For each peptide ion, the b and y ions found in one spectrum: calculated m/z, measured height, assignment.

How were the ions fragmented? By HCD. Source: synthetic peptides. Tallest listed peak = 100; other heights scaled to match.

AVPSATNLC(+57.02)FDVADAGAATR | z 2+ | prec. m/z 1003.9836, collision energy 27
171.113	3	b2
175.119	3	y1
276.167	3	y2
347.204	5	y3
355.198	1	b4
418.241	1	y4
426.235	1	b5
475.262	7	y5
527.282	2	b6
546.299	14	y6
641.325	2	b7
661.326	8	y7
732.363	14	y8
754.409	4	b8
791.370	1	y15(2+)
826.888	2	y16(2+)
831.432	9	y9
918.931	100	y18(2+)
946.459	13	y10
968.465	2	y19(2+)
1093.527	14	y11
1253.558	26	y12
1275.604	1	b12
1366.642	10	y13
1480.685	10	y14
1581.733	8	y15
1652.770	2	y16
1739.802	1	y17

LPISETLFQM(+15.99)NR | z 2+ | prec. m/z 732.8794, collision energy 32
175.119	8	y1
211.144	100	b2
289.162	5	y2
324.228	14	b3
411.260	12	b4
436.197	14	y3
463.232	1	y7(2+)
540.303	8	b5
564.256	19	y4
571.269	1	y9(2+)
627.811	1	y10(2+)
641.350	9	b6
676.337	40	y11(2+)
711.324	42	y5
754.435	2	b7
824.408	24	y6
925.456	38	y7
1029.562	1	b9
1054.499	22	y8
1141.531	98	y9
1254.615	34	y10
1351.667	5	y11

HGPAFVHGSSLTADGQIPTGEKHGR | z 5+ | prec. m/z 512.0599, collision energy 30
175.119	1	y1
185.103	1	y3(2+)
195.088	10	b2
232.140	3	y2
249.151	1	y4(2+)
294.491	7	y8(3+)
332.186	1	y9(3+)
342.183	4	y6(2+)
363.178	2	b4
369.199	9	y3
373.690	4	b7(2+)
392.707	12	y7(2+)
397.868	1	b12(3+)
402.201	5	b8(2+)
432.221	7	y12(3+)
441.233	100	y8(2+)
445.717	8	b9(2+)
478.897	1	b15(3+)
489.233	27	b10(2+)
497.294	6	y4
497.775	23	y9(2+)
510.246	3	b5
545.775	11	b11(2+)
561.804	2	y10(2+)
590.315	11	y11(2+)
596.299	15	b12(2+)
609.314	8	b6
626.337	2	y5
631.817	6	b13(2+)
647.829	13	y12(2+)
683.347	19	y13(2+)
683.358	19	y6
689.331	9	b14(2+)
717.842	7	b15(2+)
746.373	4	b7
781.871	7	b16(2+)
784.406	10	y7
881.459	35	y8
890.427	1	b9
977.459	1	b10
994.543	2	y9
1090.543	1	b11

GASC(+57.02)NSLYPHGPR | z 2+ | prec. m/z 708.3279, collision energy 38
129.066	13	b2
175.119	16	y1
216.098	2	b3
272.172	10	y2
329.193	21	y3
466.252	10	y4
520.767	2	y9(2+)
563.305	100	y5
726.368	36	y6
839.452	22	y7
926.484	26	y8
1040.527	22	y9
1200.558	3	y10

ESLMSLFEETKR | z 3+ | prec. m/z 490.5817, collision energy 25
175.119	1	y1
202.634	1	y3(2+)
217.082	2	b2
267.156	1	y4(2+)
303.214	1	y2
330.166	1	b3
331.677	2	y5(2+)
404.262	2	y3
405.211	20	y6(2+)
461.753	18	y7(2+)
505.269	100	y8(2+)
533.304	4	y4
570.790	59	y9(2+)
627.332	15	y10(2+)
662.347	8	y5
670.848	4	y11(2+)
809.415	11	y6
922.499	2	y7
1009.531	2	y8
1140.572	1	y9

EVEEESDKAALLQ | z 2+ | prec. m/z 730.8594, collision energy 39
147.076	100	y1
229.118	23	b2
260.160	34	y2
358.161	9	b3
373.245	1	y3
487.203	4	b4
616.246	3	b5
643.414	2	y6
758.441	1	y7
818.305	1	b7
845.473	2	y8
946.400	2	b8
1017.437	5	b9
1088.474	5	b10
1103.558	1	y10
1201.558	1	b11
1232.600	1	y11

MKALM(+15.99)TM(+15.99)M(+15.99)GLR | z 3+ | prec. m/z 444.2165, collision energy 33
175.119	49	y1
246.634	4	y4(2+)
260.143	13	b2
288.203	10	y2
320.151	4	y5(2+)
331.180	9	b3
345.224	100	y3
346.677	2	b6(2+)
370.675	4	y6(2+)
444.193	34	y7(2+)
444.264	8	b4
492.260	41	y4
500.735	2	y8(2+)
591.299	5	b5
600.301	6	y10(2+)
639.295	11	y5
692.347	6	b6
740.343	14	y6
887.378	5	y7

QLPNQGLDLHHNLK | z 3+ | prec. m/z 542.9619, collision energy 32
147.113	17	y1
242.150	16	b2
260.197	6	y2
324.682	10	y5(2+)
374.240	12	y3
381.224	21	y6(2+)
438.738	4	y7(2+)
495.280	2	y8(2+)
511.299	37	y4
523.791	17	y9(2+)
587.820	9	y10(2+)
627.323	9	b11(2+)
644.841	31	y11(2+)
648.358	20	y5
693.368	100	y12(2+)
761.442	13	y6
876.469	18	y7
989.553	6	y8
1046.574	20	y9
1174.633	5	y10

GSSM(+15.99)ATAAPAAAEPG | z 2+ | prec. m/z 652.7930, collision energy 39
145.061	1	b2
173.092	100	y2
379.128	1	b4
450.165	1	b5
612.299	2	y7
622.250	2	b7
693.287	6	b8
861.377	3	b10
932.414	1	b11

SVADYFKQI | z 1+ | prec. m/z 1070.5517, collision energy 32
187.108	61	b2
258.145	18	b3
373.172	100	b4
388.255	49	y3
536.235	38	b5
939.457	51	b8

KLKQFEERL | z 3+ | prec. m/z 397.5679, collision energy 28
132.102	3	y1
185.644	1	b3(2+)
242.186	43	b2
249.674	1	b4(2+)
273.648	1	y4(2+)
288.203	18	y2
323.208	3	b5(2+)
347.182	8	y5(2+)
370.281	5	b3
387.729	2	b6(2+)
411.211	3	y6(2+)
417.246	96	y3
452.250	1	b7(2+)
475.259	87	y7(2+)
498.340	4	b4
530.301	1	b8(2+)
531.801	99	y8(2+)
546.288	100	y4
645.408	1	b5
693.357	79	y5
821.415	71	y6
949.510	3	y7